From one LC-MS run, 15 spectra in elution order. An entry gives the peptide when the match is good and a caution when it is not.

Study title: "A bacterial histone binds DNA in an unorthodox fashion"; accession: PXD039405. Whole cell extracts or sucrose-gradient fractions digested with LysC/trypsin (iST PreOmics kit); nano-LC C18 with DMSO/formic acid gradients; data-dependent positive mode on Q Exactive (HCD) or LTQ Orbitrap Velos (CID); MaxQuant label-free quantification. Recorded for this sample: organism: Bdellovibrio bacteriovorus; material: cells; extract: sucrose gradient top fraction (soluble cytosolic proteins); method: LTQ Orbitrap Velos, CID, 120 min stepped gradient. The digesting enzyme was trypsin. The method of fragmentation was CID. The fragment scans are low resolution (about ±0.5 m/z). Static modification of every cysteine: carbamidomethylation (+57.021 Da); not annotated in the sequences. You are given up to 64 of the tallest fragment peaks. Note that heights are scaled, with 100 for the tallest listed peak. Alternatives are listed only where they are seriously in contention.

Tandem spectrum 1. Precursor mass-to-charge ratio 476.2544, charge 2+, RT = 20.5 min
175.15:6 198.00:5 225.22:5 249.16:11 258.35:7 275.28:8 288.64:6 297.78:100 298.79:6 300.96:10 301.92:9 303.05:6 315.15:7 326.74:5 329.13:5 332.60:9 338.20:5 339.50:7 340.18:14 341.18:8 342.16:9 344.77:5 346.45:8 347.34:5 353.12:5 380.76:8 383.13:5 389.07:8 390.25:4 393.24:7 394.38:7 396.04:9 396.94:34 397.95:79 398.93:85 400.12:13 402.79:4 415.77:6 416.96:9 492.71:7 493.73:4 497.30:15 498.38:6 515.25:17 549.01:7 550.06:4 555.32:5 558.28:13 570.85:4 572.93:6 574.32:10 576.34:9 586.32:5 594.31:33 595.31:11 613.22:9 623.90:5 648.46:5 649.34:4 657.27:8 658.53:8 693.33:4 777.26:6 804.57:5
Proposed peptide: no confident match

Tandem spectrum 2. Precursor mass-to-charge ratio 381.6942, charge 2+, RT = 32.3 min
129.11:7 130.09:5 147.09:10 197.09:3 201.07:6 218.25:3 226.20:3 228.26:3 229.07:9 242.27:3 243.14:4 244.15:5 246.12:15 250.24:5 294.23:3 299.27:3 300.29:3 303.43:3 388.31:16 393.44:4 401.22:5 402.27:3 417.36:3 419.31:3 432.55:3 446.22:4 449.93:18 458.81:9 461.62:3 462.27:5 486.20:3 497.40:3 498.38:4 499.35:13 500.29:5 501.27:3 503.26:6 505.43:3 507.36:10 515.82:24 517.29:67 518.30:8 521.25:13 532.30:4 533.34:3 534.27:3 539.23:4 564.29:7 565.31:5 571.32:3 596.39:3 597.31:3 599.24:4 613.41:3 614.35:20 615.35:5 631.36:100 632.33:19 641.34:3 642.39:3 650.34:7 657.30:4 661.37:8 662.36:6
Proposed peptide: MNEAGIK - 0.95
Matched peaks:
  129.11 y1-H2O
  147.09 y1
  229.07 b2-NH3
  243.14 y2-NH3
  246.12 b2
  299.27 y3-H2O
  388.31 y4
  446.22 b4
  486.20 b5-NH3
  499.35 y5-H2O
  503.26 b5
  517.29 y5
  518.30 y5 M+1
  599.24 b6-NH3
  613.41 y6-H2O
  614.35 y6-NH3
  615.35 y6-NH3 M+1
  631.36 y6
  632.33 y6 M+1

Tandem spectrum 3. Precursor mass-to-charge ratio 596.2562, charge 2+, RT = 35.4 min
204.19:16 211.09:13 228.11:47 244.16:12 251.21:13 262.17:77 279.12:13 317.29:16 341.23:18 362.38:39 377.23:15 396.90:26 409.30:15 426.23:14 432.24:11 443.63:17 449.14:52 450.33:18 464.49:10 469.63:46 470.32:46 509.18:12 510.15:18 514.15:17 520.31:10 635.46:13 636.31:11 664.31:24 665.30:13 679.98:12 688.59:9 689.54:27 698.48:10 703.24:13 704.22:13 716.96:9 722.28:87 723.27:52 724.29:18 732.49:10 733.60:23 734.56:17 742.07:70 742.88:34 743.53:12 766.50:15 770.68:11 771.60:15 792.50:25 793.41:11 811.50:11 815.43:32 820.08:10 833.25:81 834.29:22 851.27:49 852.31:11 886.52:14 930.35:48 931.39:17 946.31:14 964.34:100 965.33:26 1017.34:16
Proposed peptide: unassigned

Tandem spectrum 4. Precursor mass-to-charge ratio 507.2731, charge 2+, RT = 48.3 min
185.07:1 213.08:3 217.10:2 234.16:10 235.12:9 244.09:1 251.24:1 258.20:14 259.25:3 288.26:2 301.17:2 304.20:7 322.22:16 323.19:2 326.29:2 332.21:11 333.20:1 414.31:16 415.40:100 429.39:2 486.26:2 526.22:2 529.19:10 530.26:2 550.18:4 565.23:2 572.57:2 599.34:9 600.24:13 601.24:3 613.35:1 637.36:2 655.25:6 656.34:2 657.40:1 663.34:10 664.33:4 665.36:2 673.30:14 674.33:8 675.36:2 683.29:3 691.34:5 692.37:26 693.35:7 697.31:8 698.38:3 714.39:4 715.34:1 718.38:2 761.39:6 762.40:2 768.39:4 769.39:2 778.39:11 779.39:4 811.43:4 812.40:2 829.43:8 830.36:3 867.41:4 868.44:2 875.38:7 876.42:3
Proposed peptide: LHYWPAAR - 0.25 / HPNLLEYK - 0.15
Matched peaks, assuming the first:
  414.31 y4 or b3
  600.24 y5 or b4
  697.31 b5
  698.38 b5 M+1
  768.39 b6
  769.39 b6 M+1
  811.43 a7

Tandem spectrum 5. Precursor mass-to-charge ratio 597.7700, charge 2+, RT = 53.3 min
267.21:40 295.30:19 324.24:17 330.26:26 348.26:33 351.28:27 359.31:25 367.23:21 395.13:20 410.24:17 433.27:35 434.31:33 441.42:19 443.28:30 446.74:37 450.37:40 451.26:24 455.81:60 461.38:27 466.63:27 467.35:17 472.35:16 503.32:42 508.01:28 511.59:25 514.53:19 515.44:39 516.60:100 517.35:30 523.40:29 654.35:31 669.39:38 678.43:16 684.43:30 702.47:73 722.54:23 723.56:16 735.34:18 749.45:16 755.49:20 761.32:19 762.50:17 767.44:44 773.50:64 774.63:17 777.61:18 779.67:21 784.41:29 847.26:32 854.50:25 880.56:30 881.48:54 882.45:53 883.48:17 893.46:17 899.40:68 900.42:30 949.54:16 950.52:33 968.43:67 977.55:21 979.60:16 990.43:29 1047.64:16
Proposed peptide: no confident match

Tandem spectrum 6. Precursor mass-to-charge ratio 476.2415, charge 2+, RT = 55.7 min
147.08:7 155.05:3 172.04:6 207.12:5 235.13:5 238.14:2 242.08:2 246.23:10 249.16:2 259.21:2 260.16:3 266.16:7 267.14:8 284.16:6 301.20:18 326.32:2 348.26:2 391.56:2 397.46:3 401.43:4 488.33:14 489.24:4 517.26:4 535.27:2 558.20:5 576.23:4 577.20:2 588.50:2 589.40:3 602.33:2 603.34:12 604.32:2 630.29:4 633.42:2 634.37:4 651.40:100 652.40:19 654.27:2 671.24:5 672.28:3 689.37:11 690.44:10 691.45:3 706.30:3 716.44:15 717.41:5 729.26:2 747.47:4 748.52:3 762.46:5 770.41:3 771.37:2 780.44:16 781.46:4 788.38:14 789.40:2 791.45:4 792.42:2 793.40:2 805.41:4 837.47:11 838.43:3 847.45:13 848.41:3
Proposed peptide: NGEYEIVK - 0.95
Matched peaks:
  147.08 y1
  155.05 b2-NH3
  172.04 b2
  246.23 y2
  284.16 b3-NH3
  301.20 b3
  488.33 y4
  489.24 y4 M+1
  576.23 b5-NH3
  633.42 y5-H2O
  634.37 y5-NH3
  651.40 y5
  652.40 y5 M+1
  689.37 b6-NH3
  706.30 b6
  762.46 y6-H2O
  780.44 y6
  781.46 y6 M+1
  788.38 b7-NH3
  789.40 b7-NH3 M+1
  805.41 b7
  837.47 y7
  838.43 y7 M+1

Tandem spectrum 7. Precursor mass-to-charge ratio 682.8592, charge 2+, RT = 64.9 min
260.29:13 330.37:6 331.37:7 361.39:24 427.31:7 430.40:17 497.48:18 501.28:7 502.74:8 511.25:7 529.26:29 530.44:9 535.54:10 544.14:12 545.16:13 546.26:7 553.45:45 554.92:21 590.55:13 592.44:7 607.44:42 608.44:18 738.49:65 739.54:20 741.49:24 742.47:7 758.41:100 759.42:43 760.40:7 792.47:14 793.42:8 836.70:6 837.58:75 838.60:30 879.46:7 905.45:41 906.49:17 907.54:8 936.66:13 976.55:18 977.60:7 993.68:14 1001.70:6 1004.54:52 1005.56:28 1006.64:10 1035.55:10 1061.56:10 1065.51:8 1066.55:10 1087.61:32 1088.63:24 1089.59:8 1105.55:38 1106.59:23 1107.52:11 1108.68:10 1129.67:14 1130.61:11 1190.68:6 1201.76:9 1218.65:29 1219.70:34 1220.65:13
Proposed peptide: RTAAENDFVTLK - 0.85
Matched peaks:
  260.29 y2
  361.39 y3
  501.28 a5
  502.74 b9++
  511.25 b5-H2O
  529.26 b5
  530.44 b5 M+1
  553.45 b10++
  607.44 y5
  608.44 y5 M+1
  758.41 b7
  759.42 b7 M+1
  905.45 b8
  906.49 b8 M+1
  976.55 a9
  1004.54 b9
  1005.56 b9 M+1
  1087.61 b10-H2O
  1088.63 b10-H2O M+1
  1105.55 b10
  1106.59 b10 M+1
  1218.65 b11

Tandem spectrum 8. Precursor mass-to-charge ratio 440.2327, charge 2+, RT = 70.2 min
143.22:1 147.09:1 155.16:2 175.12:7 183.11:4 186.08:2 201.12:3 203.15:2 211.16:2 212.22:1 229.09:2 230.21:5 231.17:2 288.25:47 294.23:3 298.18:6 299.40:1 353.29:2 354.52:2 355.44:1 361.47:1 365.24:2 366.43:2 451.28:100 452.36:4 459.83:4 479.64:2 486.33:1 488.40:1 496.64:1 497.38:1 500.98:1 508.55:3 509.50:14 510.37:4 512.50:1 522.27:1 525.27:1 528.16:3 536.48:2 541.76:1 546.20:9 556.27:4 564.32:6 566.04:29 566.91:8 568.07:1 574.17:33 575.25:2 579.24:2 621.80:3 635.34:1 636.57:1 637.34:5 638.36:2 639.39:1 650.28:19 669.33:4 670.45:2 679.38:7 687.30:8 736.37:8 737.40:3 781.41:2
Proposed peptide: EADLYLR - 0.90
Matched peaks:
  175.12 y1
  183.11 b2-H2O
  201.12 b2
  288.25 y2
  298.18 b3-H2O
  451.28 y3
  452.36 y3 M+1
  574.17 b5-H2O
  575.25 b5-H2O M+1
  679.38 y5
  687.30 b6-H2O

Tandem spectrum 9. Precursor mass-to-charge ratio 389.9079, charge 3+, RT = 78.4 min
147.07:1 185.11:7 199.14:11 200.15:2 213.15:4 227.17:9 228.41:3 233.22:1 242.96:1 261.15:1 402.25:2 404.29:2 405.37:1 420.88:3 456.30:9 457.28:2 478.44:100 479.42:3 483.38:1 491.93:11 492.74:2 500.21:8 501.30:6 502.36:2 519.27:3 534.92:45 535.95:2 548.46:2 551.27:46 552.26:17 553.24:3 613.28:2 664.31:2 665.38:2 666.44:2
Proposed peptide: VIDRLDPLVK - 0.95
Matched peaks:
  185.11 a2
  213.15 b2
  420.88 y7++
  456.30 y4
  457.28 y4 M+1
  478.44 y8++
  534.92 y9++

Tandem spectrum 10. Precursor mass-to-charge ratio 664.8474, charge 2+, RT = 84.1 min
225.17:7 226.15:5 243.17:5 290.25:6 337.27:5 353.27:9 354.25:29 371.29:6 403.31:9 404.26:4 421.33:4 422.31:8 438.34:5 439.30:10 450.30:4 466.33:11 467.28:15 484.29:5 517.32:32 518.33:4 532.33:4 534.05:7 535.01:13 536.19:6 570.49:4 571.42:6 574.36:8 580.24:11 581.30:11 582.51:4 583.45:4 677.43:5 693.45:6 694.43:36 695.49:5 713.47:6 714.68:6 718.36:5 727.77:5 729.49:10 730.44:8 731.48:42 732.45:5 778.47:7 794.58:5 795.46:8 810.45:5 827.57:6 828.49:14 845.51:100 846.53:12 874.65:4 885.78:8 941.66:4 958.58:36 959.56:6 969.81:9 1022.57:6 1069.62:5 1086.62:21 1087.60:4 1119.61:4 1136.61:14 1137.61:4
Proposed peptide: QNQINLTNLDR - 0.98
Matched peaks:
  225.17 b2-H2O
  243.17 b2
  290.25 y2
  353.27 b3-H2O
  354.25 b3-NH3
  371.29 b3
  403.31 y3
  466.33 b4-H2O
  467.28 b4-NH3
  484.29 b4
  517.32 y4
  518.33 y4 M+1
  535.01 y9-H2O++
  580.24 b5-H2O
  581.30 b5-NH3
  693.45 b6-H2O
  694.43 b6-NH3
  695.49 b6-NH3 M+1
  713.47 y6-H2O
  731.48 y6
  732.45 y6 M+1
  795.46 b7-NH3
  827.57 y7-H2O
  828.49 y7-NH3
  845.51 y7
  846.53 y7 M+1
  958.58 y8
  959.56 y8 M+1
  1022.57 b9-NH3
  1069.62 y9-NH3
  1086.62 y9
  1087.60 y9 M+1
  1136.61 b10-H2O

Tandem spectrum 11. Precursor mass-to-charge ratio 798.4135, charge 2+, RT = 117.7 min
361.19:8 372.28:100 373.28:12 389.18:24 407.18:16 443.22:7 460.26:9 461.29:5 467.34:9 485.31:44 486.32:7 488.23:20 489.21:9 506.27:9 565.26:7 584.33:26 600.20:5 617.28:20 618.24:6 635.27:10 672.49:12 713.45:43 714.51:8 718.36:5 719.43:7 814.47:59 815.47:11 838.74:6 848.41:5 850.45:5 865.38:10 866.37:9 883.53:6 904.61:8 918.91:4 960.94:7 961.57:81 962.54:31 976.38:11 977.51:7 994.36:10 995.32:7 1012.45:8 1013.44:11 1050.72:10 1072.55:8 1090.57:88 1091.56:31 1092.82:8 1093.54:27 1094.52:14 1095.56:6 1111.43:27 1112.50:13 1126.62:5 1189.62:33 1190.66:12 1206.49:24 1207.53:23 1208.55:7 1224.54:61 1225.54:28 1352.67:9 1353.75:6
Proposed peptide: no reliable match

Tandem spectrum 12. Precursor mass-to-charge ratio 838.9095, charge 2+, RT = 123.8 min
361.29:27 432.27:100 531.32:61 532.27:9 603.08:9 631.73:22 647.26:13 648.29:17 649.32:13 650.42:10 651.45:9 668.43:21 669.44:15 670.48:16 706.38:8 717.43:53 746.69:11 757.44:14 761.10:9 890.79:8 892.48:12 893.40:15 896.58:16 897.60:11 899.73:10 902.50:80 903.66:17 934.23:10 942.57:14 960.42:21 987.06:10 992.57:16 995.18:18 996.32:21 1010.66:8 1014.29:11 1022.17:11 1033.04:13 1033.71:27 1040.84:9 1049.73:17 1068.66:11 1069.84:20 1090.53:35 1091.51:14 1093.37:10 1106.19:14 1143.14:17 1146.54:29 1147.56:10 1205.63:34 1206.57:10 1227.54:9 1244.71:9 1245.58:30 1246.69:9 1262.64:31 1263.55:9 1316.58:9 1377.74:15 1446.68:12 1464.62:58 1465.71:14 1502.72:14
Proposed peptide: unassigned

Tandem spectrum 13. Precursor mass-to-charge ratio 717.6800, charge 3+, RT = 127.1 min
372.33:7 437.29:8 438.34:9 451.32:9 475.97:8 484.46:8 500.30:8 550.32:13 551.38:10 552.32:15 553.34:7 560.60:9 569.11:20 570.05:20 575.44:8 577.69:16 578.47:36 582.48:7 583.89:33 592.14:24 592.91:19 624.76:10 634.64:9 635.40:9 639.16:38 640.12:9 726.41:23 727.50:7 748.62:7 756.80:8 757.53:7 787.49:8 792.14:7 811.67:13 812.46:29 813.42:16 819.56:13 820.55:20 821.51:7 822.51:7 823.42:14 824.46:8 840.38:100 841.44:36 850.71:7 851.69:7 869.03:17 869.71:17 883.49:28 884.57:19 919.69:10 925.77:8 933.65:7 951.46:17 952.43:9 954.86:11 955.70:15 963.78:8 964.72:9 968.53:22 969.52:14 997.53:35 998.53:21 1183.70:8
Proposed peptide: no peptide assigned

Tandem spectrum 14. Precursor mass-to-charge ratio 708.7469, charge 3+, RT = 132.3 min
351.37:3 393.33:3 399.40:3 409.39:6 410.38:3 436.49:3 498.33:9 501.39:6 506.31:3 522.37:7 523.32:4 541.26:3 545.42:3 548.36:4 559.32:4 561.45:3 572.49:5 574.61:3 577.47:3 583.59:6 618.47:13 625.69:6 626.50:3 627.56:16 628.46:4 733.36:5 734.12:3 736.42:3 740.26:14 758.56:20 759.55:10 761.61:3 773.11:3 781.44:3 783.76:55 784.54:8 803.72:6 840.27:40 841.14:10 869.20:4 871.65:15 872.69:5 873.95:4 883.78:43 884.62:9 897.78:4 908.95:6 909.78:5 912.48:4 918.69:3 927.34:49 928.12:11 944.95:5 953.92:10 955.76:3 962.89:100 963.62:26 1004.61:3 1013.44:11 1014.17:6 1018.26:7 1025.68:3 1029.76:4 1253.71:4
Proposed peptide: no reliable match

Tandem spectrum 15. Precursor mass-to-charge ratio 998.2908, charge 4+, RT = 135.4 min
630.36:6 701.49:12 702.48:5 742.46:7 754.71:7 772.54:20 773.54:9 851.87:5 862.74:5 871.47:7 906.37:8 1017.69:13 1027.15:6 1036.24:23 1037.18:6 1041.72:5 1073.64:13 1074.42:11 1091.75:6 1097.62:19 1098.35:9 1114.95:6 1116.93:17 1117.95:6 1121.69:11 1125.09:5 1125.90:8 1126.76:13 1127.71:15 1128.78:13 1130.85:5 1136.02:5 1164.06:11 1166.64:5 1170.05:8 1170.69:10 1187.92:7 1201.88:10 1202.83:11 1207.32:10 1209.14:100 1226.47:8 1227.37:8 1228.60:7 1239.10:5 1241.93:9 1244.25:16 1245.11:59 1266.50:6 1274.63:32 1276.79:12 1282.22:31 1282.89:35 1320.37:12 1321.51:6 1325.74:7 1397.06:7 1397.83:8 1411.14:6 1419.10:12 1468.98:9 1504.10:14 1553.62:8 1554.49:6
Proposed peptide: unknown